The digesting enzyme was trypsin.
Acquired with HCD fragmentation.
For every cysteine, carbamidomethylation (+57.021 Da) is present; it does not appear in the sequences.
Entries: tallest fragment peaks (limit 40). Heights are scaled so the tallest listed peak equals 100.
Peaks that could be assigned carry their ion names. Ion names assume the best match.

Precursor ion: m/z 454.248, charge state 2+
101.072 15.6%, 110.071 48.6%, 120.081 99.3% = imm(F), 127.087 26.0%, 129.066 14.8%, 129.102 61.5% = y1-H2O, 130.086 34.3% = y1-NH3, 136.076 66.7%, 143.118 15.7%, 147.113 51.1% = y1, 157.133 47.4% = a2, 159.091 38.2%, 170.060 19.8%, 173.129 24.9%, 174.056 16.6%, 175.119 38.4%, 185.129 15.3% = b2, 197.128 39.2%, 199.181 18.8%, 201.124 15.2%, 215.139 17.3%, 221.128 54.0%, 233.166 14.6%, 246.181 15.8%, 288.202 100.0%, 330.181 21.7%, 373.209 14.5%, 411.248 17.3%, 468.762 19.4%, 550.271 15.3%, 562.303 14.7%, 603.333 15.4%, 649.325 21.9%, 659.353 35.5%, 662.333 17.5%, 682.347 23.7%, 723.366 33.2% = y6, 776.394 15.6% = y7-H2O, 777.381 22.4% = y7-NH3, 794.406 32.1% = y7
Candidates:
- LASFDNLK: possible
- IAESFNVK: unlikely